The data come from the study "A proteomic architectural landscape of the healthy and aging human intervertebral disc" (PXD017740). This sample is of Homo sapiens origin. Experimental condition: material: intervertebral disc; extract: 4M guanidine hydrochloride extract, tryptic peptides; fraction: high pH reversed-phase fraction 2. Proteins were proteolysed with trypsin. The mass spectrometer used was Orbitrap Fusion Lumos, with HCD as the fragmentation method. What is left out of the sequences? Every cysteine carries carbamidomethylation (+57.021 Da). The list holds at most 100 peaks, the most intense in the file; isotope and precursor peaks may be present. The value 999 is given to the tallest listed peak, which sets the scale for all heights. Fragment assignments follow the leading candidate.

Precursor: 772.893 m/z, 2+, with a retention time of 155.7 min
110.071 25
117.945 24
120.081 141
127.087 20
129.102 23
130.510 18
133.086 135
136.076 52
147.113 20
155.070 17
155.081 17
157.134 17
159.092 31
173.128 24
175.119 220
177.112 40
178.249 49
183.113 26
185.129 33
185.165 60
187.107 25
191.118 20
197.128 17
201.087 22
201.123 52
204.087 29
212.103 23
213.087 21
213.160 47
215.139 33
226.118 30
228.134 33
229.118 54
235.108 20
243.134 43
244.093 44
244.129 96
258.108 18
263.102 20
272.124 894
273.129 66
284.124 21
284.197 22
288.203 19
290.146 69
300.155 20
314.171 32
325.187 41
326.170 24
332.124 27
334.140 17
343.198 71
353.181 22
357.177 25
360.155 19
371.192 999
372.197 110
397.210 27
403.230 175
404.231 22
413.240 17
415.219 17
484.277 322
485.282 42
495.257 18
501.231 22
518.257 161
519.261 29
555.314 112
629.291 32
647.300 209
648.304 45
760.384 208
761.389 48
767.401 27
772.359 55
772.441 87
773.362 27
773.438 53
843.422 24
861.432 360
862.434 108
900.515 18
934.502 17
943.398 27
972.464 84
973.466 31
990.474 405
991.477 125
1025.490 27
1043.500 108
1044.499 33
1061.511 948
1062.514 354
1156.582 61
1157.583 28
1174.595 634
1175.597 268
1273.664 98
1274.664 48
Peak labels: 175.12 [y1 +R] | 290.15 [y2 +D] | 403.23 [y3 +L] | 518.26 [y4 +D] | 647.30 [y5 +E] | 760.38 [y6 +L] | 861.43 [y7 +T] | 990.47 [y8 +E] | 1061.51 [y9 +A] | 1174.60 [y10 +I] | 1273.66 [y11 +V] | 272.12 [b2 +[Carbamyl]-DI] | 371.19 [b3 +V] | 484.28 [b4 +I] | 555.31 [b5 +A] | 501.23 [y4-NH3] | 629.29 [y5-H2O] | 843.42 [y7-H2O] | 972.46 [y8-H2O] | 1043.50 [y9-H2O] | 1156.58 [y10-H2O] | 353.18 [b3-H2O] | 767.40 [b7-H2O] | 244.13 [a2] | 343.20 [a3] | 157.13 [int IA-CO] | 185.13 [int IA] | 185.17 [int IV-CO] | 197.13 [int TL-H2O] | 201.09 [int AE] | 201.12 [int DL-CO] | 213.16 [int IV] | 215.14 [int TL] | 229.12 [int DL] | 243.13 [int LE] | 284.20 [int VIA] | 314.17 [int IAE] | 413.24 [int VIAE] | 415.22 [int IAET] | 273.13 [b2 isotope] | 372.20 [b3 isotope] | 404.23 [y3 isotope] | 485.28 [b4 isotope] | 519.26 [y4 isotope] | 648.30 [y5 isotope] | 761.39 [y6 isotope] | 862.43 [y7 isotope] | 973.47 [y8-H2O isotope] | 991.48 [y8 isotope] | 1044.50 [y9-H2O isotope] | 1062.51 [y9 isotope] | 1157.58 [y10-H2O isotope] | 1175.60 [y10 isotope] | 1274.66 [y11 isotope]
Best match: [Carbamyl]-DIVIAETLEDLDR [85%]; something else [15%]
Mods: carbamylation on the N-terminus
Calculated mass: 1543.7730 Da
Matched intensity: 84%
From protein: Reticulocalbin-3 (RCN3, Q96D15)